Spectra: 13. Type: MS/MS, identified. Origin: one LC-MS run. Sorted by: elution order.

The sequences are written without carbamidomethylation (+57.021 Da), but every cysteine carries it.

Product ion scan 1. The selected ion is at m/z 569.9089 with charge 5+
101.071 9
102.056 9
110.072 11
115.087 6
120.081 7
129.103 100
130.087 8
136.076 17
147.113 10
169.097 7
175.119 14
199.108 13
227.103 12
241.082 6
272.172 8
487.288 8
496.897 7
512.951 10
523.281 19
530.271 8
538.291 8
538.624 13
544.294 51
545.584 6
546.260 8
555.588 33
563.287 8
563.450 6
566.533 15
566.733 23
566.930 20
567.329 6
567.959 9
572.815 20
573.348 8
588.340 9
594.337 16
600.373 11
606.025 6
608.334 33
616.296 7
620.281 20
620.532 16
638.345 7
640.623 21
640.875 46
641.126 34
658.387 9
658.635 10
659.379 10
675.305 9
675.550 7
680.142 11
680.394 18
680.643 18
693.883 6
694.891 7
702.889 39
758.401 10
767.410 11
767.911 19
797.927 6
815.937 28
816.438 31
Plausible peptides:
* KTASVLSKDDVAPESGDTTVKKPESKK - 90%
Cleavages seen: 11 of 26
Source protein: Ribosomal L1 domain-containing protein 1 (RSL1D1, O76021)
Observed mass: 2844.508 Da
Peaks accounted for:
- 129.103: y1-H2O
- 544.294: y15^3
- 702.889: y13^2
- 608.334: b12^2
- 816.438: y15^2 13C
- 815.937: y15^2
- 572.815: b11^2
- 767.911: y14^2 13C
- 523.281: b10^2
- 767.410: y14^2
- 600.373: b6
- 147.113: y1
- 758.401: y14-H2O^2
- 659.379: y12^2
- 102.056: E immonium
- 588.340: y5
- 573.348: y10^2
- 130.087: y1-NH3
- 487.288: b5
- 693.883: y13-H2O^2

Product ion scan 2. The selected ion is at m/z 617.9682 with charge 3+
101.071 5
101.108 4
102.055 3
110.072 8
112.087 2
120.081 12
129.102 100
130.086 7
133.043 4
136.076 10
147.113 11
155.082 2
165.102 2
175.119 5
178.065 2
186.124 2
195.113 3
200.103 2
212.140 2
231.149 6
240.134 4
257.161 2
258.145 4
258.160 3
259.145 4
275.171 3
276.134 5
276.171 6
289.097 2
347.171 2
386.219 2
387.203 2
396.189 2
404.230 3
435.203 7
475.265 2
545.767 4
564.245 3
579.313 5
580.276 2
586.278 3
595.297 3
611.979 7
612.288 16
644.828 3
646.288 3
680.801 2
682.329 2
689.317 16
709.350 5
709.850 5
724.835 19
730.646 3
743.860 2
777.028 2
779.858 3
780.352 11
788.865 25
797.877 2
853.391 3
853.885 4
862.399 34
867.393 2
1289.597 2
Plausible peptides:
* KFQAPARETCVECQK - 99%
Cleavages seen: 9 of 14
Source protein: LIM domain and actin-binding protein 1 (LIMA1, Q9UHB6)
Observed mass: 1850.883 Da
Peaks accounted for:
- 129.102: y1-H2O
- 862.399: y14^2
- 788.865: y13^2
- 724.835: y12^2
- 689.317: y11^2
- 612.288: precursor-NH3^3
- 120.081: F immonium
- 780.352: b13-H2O^2
- 147.113: y1
- 435.203: y3
- 130.086: y1-NH3
- 276.171: b2
- 101.071: Q immonium
- 276.134: int FQ
- 709.850: b12^2 13C
- 709.350: b12^2
- 240.134: int APA
- 258.145: y2-NH3
- 133.043: C(cam) immonium
- 853.885: y14-NH3^2
- 259.145: b2-NH3
- 101.108: a1
- 564.245: y4
- 779.858: y13-H2O^2
- 258.160: b2-H2O
- 595.297: b10^2
- 275.171: y2
- 646.288: y5-NH3
- 644.828: b11^2
- 102.055: E immonium
- 853.391: b14^2
- 404.230: b3
- 386.219: b3-H2O
- 289.097: int CQ
- 347.171: int FQA
- 200.103: int QA
- 387.203: b3-NH3
- 475.265: b4
- 257.161: y2-H2O
- 680.801: y11-NH3^2
- 112.087: R-NH3 immonium

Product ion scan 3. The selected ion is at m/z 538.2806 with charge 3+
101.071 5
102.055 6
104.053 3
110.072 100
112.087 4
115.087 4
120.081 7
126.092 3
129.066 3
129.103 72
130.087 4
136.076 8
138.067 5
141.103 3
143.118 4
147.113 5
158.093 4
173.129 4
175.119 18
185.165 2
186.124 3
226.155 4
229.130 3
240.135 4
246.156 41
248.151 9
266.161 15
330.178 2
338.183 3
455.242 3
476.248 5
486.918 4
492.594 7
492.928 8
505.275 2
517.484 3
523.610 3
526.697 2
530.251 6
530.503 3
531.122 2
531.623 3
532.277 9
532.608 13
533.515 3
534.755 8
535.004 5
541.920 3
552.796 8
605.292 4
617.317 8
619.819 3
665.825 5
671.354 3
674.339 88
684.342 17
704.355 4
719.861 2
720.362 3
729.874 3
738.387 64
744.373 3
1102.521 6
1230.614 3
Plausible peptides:
* HKNEMLRVETEAR - 99%
Cleavages seen: 10 of 12
Source protein: ATPase family AAA domain-containing protein 3B (ATAD3B, Q5T9A4)
Observed mass: 1611.820 Da
Peaks accounted for:
- 110.072: H immonium
- 674.339: y11^2
- 738.387: y12^2
- 246.156: y2
- 175.119: y1
- 684.342: b11^2
- 266.161: b2
- 532.608: precursor-NH3^3
- 532.277: precursor-H2O^3
- 248.151: b2-H2O
- 617.317: y10^2
- 492.928: y12^3 13C
- 552.796: y9^2
- 492.594: y12^3
- 102.055: E immonium
- 665.825: y11-NH3^2
- 476.248: y4
- 112.087: R-NH3 immonium
- 605.292: y5
- 158.093: y1-NH3
- 704.355: y6
- 455.242: b7^2
- 729.874: y12-NH3^2
- 720.362: b12^2 13C
- 104.053: M immonium
- 229.130: y2-NH3
- 619.819: b10^2
- 719.861: b12^2

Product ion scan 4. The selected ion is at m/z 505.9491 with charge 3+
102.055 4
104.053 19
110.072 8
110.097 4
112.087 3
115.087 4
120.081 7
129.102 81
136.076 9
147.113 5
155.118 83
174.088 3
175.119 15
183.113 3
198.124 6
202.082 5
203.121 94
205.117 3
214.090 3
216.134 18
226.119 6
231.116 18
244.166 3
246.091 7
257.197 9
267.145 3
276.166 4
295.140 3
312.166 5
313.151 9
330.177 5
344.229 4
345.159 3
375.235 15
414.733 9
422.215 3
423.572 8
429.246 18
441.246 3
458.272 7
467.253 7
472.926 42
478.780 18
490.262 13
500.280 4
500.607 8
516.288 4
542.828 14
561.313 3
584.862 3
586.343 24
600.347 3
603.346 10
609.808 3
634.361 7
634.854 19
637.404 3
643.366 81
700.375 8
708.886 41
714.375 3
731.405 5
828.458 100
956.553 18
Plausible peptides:
* VMNSKKPQLDVTR - 99%
Cleavages seen: 12 of 12
Source protein: Ribosome biogenesis regulatory protein homolog (RRS1, Q15050)
Observed mass: 1514.825 Da
Peaks accounted for:
- 828.458: y7
- 203.121: a2
- 643.366: y11^2
- 472.926: y12^3
- 708.886: y12^2
- 586.343: y10^2
- 634.854: y11-NH3^2
- 104.053: M immonium
- 429.246: y11^3
- 956.553: y8
- 478.780: y8^2
- 231.116: b2
- 216.134: int SK
- 175.119: y1
- 375.235: y3
- 542.828: y9^2
- 490.262: y4
- 603.346: y5
- 414.733: y7^2
- 257.197: int KK
- 700.375: y12-NH3^2
- 634.361: y11-H2O^2
- 458.272: int NSKK
- 246.091: int MN
- 226.119: int PQ
- 198.124: int PQ-CO
- 330.177: int NSK
- 731.405: y6
- 312.166: int NSK-H2O
- 202.082: int NS
- 344.229: int SKK
- 276.166: y2
- 112.087: R-NH3 immonium
- 174.088: int NS-CO
- 345.159: b3
- 714.375: y6-NH3

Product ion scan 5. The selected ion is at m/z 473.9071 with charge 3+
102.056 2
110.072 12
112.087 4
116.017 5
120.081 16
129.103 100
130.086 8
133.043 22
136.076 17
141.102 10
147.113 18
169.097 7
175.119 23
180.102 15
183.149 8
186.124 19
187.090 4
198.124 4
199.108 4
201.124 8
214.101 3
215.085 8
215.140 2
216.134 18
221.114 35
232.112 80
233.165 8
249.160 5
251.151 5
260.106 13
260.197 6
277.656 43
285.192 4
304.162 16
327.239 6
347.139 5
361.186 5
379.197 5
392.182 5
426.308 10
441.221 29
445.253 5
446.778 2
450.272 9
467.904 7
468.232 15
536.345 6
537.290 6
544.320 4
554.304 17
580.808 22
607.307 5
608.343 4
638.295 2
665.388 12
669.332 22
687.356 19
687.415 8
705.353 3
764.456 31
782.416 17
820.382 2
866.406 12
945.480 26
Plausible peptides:
* CVSKYLDIHER - 99%
Cleavages seen: 9 of 10
Source protein: Mitochondrial import inner membrane translocase subunit Tim10 (TIMM10, P62072)
Observed mass: 1418.699 Da
Peaks accounted for:
- 232.112: a2
- 277.656: y4^2
- 221.114: y3^2
- 441.221: y3
- 945.480: y7
- 175.119: y1
- 669.332: y5
- 133.043: a1
- 580.808: y9^2
- 216.134: int SK
- 782.416: y6
- 136.076: Y immonium
- 554.304: y4
- 304.162: y2
- 468.232: precursor-NH3^3
- 260.106: b2
- 110.072: H immonium
- 866.406: b7
- 467.904: precursor-H2O^3
- 537.290: y8^2
- 379.197: int SKY
- 361.186: int SKY-H2O
- 392.182: int YLD
- 347.139: b3
- 251.151: int IH
- 198.124: int SK-H2O
- 112.087: R-NH3 immonium
- 102.056: E immonium
- 638.295: b5

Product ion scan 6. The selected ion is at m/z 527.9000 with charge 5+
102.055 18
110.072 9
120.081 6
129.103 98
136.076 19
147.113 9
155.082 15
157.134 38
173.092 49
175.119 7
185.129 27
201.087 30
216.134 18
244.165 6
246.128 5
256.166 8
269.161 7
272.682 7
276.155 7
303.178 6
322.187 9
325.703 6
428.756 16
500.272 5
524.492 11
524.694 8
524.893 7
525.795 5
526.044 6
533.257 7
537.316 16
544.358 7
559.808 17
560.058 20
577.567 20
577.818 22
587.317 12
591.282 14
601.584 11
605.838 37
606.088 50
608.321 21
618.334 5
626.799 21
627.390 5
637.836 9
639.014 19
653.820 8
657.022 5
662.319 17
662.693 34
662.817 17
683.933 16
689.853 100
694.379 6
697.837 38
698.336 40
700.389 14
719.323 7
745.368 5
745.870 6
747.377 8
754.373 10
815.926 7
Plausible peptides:
* SKIAHLAGVKDQLTKENEELKQR - 90%
Cleavages seen: 11 of 22
Source protein: Nucleoprotein TPR (TPR, P12270)
Observed mass: 2634.464 Da
Peaks accounted for:
- 662.693: y17^3
- 639.014: y16^3
- 216.134: b2
- 102.055: E immonium
- 537.316: b5
- 700.389: y18^3
- 587.317: y9^2
- 524.492: precursor-NH3^5
- 637.836: y10^2
- 110.072: H immonium
- 524.694: precursor-NH3^5 13C
- 524.893: precursor-NH3^5 13C2
- 269.161: b5^2
- 815.926: y13^2
- 272.682: y4^2
- 175.119: y1
- 544.358: y4
- 694.379: y11^2
- 325.703: b6^2
- 303.178: y2

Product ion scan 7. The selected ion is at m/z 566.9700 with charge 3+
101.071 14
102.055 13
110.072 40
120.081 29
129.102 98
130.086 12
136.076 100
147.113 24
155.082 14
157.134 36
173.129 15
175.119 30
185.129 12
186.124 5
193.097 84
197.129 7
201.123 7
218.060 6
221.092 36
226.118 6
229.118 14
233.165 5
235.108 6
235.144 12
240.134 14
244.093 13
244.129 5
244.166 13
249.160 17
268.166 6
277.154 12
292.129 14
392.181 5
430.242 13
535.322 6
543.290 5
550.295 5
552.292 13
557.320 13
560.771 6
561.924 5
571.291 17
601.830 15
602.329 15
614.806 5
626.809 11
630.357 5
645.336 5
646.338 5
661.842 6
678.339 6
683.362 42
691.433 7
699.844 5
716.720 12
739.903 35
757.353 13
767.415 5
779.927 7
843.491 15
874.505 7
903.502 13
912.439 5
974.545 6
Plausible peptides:
* GYIYVEAYKQTHVK - 90%
Cleavages seen: 7 of 13
Source protein: Transcription elongation factor SPT5 (SUPT5H, O00267)
Observed mass: 1697.888 Da
Peaks accounted for:
- 136.076: Y immonium
- 129.102: y1-H2O
- 193.097: a2
- 683.362: y11^2
- 110.072: H immonium
- 221.092: b2
- 739.903: y12^2
- 147.113: y1
- 249.160: int YI-CO
- 602.329: y10^2 13C
- 601.830: y10^2
- 229.118: int VE
- 101.071: Q immonium
- 102.055: E immonium
- 552.292: y9^2
- 903.502: y7
- 130.086: y1-NH3
- 277.154: int YI
- 201.123: int VE-CO
- 974.545: y8
- 235.108: int AY
- 392.181: int YVE
- 543.290: y9-H2O^2

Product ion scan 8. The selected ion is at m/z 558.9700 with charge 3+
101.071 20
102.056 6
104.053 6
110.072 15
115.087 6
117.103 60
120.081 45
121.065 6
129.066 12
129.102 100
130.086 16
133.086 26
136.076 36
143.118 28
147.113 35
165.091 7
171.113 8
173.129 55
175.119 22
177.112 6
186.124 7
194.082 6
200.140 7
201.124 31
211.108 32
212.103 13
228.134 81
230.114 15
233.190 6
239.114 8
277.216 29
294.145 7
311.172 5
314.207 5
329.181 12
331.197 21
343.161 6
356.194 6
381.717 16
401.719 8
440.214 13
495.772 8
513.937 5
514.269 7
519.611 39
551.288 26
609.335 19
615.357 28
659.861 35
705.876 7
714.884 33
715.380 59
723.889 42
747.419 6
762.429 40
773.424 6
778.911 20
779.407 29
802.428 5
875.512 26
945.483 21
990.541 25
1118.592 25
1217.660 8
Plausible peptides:
* VQQTVQDLFGRAPSK with an M+1 precursor - 90%
Cleavages seen: 10 of 14
Source protein: Stress-70 protein, mitochondrial (HSPA9, P38646)
Observed mass: 1673.888 Da (M+1 peak)
Peaks accounted for:
- 129.102: y1-H2O
- 228.134: b2
- 715.380: y13-NH3^2
- 173.129: int TV-CO
- 120.081: F immonium
- 723.889: y13^2
- 762.429: y7
- 659.861: y12^2
- 147.113: y1
- 714.884: y13-H2O^2
- 211.108: b2-NH3
- 201.124: int TV
- 779.407: y14-NH3^2
- 615.357: y6
- 551.288: y10-NH3^2
- 875.512: y8
- 1118.592: y10
- 990.541: y9
- 331.197: y3
- 778.911: y14-H2O^2
- 101.071: Q immonium
- 609.335: y11^2
- 381.717: y7^2
- 130.086: y1-NH3
- 230.114: int QT
- 440.214: b4-NH3
- 212.103: int QT-H2O
- 329.181: int QTV
- 495.772: y9^2
- 1217.660: y11
- 200.140: a2
- 343.161: int VQD
- 356.194: b3
- 311.172: int QTV-H2O

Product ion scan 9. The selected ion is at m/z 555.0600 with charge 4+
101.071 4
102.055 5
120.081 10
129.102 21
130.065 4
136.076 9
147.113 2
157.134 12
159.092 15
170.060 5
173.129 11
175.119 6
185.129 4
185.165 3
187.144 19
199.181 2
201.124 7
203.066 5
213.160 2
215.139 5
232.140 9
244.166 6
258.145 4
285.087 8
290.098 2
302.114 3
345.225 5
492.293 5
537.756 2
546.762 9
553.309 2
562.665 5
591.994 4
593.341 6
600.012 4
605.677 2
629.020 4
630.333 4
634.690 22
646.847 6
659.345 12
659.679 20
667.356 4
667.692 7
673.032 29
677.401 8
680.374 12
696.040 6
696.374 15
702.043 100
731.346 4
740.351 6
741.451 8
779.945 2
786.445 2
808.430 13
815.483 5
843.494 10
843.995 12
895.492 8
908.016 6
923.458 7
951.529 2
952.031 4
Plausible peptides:
* ISDSEGFKANLSLLRRPGEK - 90%
Cleavages seen: 9 of 19
Source protein: Splicing factor, proline- and glutamine-rich (SFPQ, P23246)
Observed mass: 2216.211 Da
Peaks accounted for:
- 702.043: y19^3
- 673.032: y18^3
- 634.690: y17^3
- 129.102: y1-H2O
- 843.995: y15^2 13C
- 173.129: a2
- 843.494: y15^2
- 120.081: F immonium
- 741.451: y13^2
- 677.401: y12^2
- 201.124: b2
- 908.016: y16^2
- 562.665: y15^3
- 203.066: int SD
- 102.055: E immonium
- 629.020: b17^3
- 258.145: y2-H2O
- 952.031: y17^2 13C
- 147.113: y1
- 290.098: int SDS
- 605.677: y16^3
- 951.529: y17^2

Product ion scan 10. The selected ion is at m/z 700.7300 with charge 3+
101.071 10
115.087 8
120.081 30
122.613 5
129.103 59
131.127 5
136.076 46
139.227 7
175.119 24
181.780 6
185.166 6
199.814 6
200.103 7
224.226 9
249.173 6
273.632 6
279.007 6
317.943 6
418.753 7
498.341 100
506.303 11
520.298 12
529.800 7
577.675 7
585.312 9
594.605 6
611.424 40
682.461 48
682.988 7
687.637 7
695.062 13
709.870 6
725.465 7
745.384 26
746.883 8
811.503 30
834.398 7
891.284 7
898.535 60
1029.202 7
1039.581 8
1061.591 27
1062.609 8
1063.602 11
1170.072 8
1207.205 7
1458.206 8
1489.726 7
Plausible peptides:
* KGKVLAQQGEYSEAIPILR - 90%
Cleavages seen: 8 of 18
Source protein: Peptidyl-prolyl cis-trans isomerase FKBP8 (FKBP8, Q14318)
Observed mass: 2099.168 Da
Peaks accounted for:
- 498.341: y4
- 898.535: y8
- 682.461: y6
- 136.076: Y immonium
- 611.424: y5
- 811.503: y7
- 1061.591: y9
- 745.384: b14^2
- 175.119: y1
- 695.062: precursor-NH3^3
- 520.298: b10^2
- 101.071: Q immonium
- 1039.581: b10
- 725.465: b7
- 418.753: b8-NH3^2
- 200.103: int AQ
- 709.870: b13^2

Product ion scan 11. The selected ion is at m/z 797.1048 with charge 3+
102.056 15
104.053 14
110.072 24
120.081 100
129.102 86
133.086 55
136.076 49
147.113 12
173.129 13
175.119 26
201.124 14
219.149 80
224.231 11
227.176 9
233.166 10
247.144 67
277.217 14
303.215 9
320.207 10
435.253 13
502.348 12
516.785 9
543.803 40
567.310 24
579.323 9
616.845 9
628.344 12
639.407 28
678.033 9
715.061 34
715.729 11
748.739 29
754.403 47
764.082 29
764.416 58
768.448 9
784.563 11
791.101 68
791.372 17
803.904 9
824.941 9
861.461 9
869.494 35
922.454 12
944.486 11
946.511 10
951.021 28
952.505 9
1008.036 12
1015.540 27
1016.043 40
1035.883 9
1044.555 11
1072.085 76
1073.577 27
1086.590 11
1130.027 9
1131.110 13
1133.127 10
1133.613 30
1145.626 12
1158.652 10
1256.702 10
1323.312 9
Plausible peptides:
* VFLENVIRDAVTYTEHAKRK - 99%
Cleavages seen: 14 of 19
Source protein: Histone H4 (H4C1, P62805)
Observed mass: 2388.293 Da
Peaks accounted for:
- 120.081: F immonium
- 129.102: y1-H2O
- 219.149: a2
- 1072.085: y18^2
- 791.101: precursor-H2O^3
- 247.144: b2
- 764.416: y19^3 13C
- 136.076: Y immonium
- 1016.043: y17^2 13C
- 543.803: b9^2
- 869.494: y7
- 715.061: y18^3
- 1133.613: y9
- 764.082: y19^3
- 951.021: y16^2
- 639.407: y5
- 1015.540: y17^2
- 110.072: H immonium
- 567.310: y9^2
- 102.056: E immonium
- 201.124: int VT
- 173.129: int VT-CO
- 435.253: y7^2
- 147.113: y1
- 502.348: y4
- 1145.626: y19^2
- 1086.590: b9
- 944.486: b16^2
- 320.207: y5^2
- 1256.702: b11
- 303.215: y2
- 579.323: b10^2
- 768.448: y6
- 616.845: y10^2
- 516.785: y8^2

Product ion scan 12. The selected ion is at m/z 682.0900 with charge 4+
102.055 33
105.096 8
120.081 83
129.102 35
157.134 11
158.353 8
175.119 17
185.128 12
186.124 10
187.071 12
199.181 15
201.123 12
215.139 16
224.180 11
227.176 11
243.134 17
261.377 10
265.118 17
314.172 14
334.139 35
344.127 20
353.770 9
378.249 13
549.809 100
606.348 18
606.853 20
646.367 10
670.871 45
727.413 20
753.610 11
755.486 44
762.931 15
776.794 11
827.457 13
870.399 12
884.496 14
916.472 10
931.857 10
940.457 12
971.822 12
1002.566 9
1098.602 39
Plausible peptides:
* EYFGEFGEIEAIELPMDPKLNKR - 90%
Cleavages seen: 8 of 22
Source protein: Heterogeneous nuclear ribonucleoprotein A/B (HNRNPAB, Q99729)
Observed mass: 2724.331 Da
Peaks accounted for:
- 549.809: y9^2
- 120.081: F immonium
- 670.871: y11^2
- 755.486: y6
- 1098.602: y9
- 334.139: int FGE
- 102.055: a1
- 344.127: int PMD
- 727.413: y12^2
- 606.853: y10^2 13C
- 606.348: y10^2
- 175.119: y1
- 243.134: int EI
- 265.118: a2
- 215.139: int EI-CO
- 762.931: y13^2
- 314.172: int IEA
- 827.457: y14^2
- 378.249: y6^2
- 187.071: int GE
- 185.128: int AI
- 157.134: int AI-CO

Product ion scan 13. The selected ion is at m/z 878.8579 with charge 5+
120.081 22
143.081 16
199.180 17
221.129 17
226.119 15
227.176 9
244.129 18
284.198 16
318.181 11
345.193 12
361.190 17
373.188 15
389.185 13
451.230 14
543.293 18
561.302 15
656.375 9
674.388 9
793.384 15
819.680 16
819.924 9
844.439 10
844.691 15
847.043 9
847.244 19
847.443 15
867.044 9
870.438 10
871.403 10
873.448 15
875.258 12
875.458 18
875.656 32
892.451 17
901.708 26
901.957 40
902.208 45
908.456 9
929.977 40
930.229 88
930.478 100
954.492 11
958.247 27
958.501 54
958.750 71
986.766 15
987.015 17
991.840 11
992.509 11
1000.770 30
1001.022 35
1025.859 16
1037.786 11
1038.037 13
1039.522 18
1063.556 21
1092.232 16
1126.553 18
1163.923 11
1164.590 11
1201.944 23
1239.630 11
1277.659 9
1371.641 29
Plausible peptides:
* AATFGLILDDVSLTHLTFGKEFTEAVEAKQVAQQEAERAR - 90%
Cleavages seen: 11 of 39
Source protein: Prohibitin 1 (PHB1, P35232)
Observed mass: 4389.253 Da
Peaks accounted for:
- 958.501: b18^2
- 875.656: precursor-NH3^5 13C
- 1201.944: y32^3
- 120.081: F immonium
- 244.129: b3
- 875.458: precursor-NH3^5
- 543.293: b6-H2O
- 987.015: b19^2
- 284.198: int GLI
- 143.081: b2
- 1092.232: y29^3
- 226.119: b3-H2O
- 561.302: b6
- 373.188: b4-H2O
- 875.258: precursor-H2O^5
- 1239.630: b23^2
- 318.181: int FGL
- 991.840: y26^3
- 908.456: y24^3
- 674.388: b7
- 656.375: b7-H2O

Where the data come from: Sampled organism(s): Homo sapiens. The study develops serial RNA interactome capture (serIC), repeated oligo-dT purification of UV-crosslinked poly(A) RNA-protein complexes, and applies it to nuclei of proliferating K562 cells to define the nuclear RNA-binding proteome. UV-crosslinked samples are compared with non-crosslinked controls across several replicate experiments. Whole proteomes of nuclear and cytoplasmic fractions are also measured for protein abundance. Recorded for this sample: strain: K562; material: nuclear fraction; extract: total protein; method: nanoLC-MS/MS Q Exactive Plus, data-dependent; fraction: unfractionated. The digest was prepared with trypsin. Acquired with HCD fragmentation.